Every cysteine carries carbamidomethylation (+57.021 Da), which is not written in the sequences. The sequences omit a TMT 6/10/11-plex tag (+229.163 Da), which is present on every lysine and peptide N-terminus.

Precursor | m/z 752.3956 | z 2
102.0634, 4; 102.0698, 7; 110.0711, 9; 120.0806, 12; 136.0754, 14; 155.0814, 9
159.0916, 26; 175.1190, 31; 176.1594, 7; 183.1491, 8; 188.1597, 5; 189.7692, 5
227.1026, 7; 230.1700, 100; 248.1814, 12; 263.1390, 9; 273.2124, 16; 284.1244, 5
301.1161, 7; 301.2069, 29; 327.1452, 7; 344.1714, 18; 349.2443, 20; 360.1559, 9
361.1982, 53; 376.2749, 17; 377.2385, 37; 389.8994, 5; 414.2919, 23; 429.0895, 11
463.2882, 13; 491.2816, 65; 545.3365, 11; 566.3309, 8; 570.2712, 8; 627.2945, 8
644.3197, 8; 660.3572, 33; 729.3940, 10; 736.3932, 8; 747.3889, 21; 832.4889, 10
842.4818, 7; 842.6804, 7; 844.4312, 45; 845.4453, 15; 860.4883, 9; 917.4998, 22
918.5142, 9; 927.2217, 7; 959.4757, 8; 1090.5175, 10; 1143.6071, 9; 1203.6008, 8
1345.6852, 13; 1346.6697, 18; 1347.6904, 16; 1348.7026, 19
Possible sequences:
* ALMDSLGPEWR [0.99]
Modifications: only the fixed ones
Mass error: +0.8 ppm
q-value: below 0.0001
Source protein: Mitochondrial import receptor subunit TOM34 (Tomm34, Q3KRD5)
Location: 131-141
Protein's organism: Rattus norvegicus
Precursor neutral mass: 1502.777 Da
Order taken from the database: P8-E9
Ion assignments: 155.0814 int GP, 159.0916 W immonium, 175.1190 y1, 227.1026 int PE, 230.1700 intact tag, 273.2124 a1, 284.1244 int GPE, 301.2069 b1, 344.1714 y2-NH3, 361.1982 y2, 414.2919 b2, 545.3365 b3, 570.2712 y4-NH3, 627.2945 y5-NH3, 644.3197 y5, 660.3572 b4, 729.3940 b5-H2O, 747.3889 b5, 832.4889 a6, 844.4312 y7, 860.4883 b6, 917.4998 b7, 959.4757 y8, 1090.5175 y9, 1143.6071 b9, 1203.6008 y10

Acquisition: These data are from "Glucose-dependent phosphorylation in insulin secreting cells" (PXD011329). The specimen is from Rattus norvegicus. The study asks how glucose stimulation changes protein phosphorylation and kinase activity over time in insulin-secreting rat beta-cells. INS-1E cells were exposed to high glucose (16.7 mM) or kept at low glucose (2.5 mM) for 5, 30 and 60 min. Samples were TMT10plex-multiplexed, so each run holds several conditions, and both phospho-enriched and non-enriched fractions were analysed. Sample conditions: strain: INS-1E; material: cell lysate; medium: Krebs-Ringer bicarbonate HEPES buffer; multiplexed conditions: high glucose 16.7 mM and low glucose 2.5 mM at 5, 30 and 60 min. Peptides were generated by digestion with trypsin. Tandem mass spectra were obtained on LTQ Orbitrap Elite.